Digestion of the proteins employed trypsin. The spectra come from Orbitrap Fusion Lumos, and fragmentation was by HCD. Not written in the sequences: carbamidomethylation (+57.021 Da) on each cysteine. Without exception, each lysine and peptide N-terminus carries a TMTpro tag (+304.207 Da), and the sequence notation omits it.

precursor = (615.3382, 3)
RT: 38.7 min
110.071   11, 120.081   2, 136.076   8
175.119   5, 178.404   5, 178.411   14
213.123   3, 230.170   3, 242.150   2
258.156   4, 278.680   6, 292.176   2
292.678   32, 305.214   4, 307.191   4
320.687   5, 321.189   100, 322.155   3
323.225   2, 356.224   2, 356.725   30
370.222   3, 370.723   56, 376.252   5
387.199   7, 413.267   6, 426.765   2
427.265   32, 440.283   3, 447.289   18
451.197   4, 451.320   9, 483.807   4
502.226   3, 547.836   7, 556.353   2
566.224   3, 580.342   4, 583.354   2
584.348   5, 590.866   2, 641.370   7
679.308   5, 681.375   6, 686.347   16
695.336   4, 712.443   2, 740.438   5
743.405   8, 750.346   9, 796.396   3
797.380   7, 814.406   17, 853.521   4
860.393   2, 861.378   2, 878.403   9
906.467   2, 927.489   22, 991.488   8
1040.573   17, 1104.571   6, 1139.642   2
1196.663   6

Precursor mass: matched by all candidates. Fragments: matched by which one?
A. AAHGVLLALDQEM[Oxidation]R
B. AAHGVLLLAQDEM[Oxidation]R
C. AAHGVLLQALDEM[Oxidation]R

The answer is C, AAHGVLLQALDEM[Oxidation]R.

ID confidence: very strong
Interpreted peaks:
| m/z | ion |
|---|---|
| 175.12 | y1 +R |
| 322.16 | y2 +M[Oxidation] |
| 451.20 | y3 +E |
| 566.22 | y4 +D |
| 679.31 | y5 +L |
| 750.35 | y6 +A |
| 878.40 | y7 +Q |
| 991.49 | y8 +L |
| 1104.57 | y9 +L |
| 376.25 | b1 +A |
| 447.29 | b2 +A |
| 584.35 | b3 +H |
| 292.68 | b3 2+ |
| 641.37 | b4 +G |
| 321.19 | b4 2+ |
| 740.44 | b5 +V |
| 370.72 | b5 2+ |
| 853.52 | b6 +L |
| 427.27 | b6 2+ |
| 483.81 | b7 2+ +L |
| 547.84 | b8 2+ +Q |
| 583.35 | b9 2+ +A |
| 258.16 | y2-CH4SO |
| 387.20 | y3-CH4SO |
| 502.23 | y4-CH4SO |
| 686.35 | y6-CH4SO |
| 814.41 | y7-CH4SO |
| 860.39 | y7-H2O |
| 861.38 | y7-NH3 |
| 927.49 | y8-CH4SO |
| 1040.57 | y9-CH4SO |
| 1139.64 | y10-CH4SO |
| 1196.66 | y11-CH4SO |
| 556.35 | a3 |
| 712.44 | a5 |
| 242.15 | int LQ |
| 110.07 | imm(H) |
| 305.21 | whole tag |